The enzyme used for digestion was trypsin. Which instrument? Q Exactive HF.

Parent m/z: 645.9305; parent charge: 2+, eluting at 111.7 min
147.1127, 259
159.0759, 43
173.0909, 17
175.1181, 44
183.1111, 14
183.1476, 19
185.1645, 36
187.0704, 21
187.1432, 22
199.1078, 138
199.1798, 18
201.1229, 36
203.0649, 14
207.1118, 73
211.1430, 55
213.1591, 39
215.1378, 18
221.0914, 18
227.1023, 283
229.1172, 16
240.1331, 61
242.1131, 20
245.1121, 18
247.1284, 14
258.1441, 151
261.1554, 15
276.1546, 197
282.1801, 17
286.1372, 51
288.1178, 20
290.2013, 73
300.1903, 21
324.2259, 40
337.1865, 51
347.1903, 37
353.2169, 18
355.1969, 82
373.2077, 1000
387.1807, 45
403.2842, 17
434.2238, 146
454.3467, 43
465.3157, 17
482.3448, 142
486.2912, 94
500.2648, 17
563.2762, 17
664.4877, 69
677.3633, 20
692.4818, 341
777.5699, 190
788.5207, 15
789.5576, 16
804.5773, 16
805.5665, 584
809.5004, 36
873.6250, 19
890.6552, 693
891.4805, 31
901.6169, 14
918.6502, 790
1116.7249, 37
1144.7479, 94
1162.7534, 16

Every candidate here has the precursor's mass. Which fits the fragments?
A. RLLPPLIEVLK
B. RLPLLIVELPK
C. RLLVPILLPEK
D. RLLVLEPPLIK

C, RLLVPILLPEK.

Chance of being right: 99%
Peaks accounted for:
147.1127 → y1
183.1476 → int(PI-CO)
185.1645 → int(LV-CO)
199.1078 → int(PE-CO)
211.1430 → int(PI)
213.1591 → int(LV)
227.1023 → int(PE)
258.1441 → y2-H2O
276.1546 → y2
290.2013 → b5++
300.1903 → y5++
324.2259 → int(PIL)
355.1969 → y3-H2O
373.2077 → y3
403.2842 → b7++
454.3467 → a4
465.3157 → b4-NH3
482.3448 → b4
486.2912 → y4
664.4877 → a6
692.4818 → b6
777.5699 → a7
805.5665 → b7
890.6552 → a8
901.6169 → b8-NH3
918.6502 → b8
1144.7479 → b10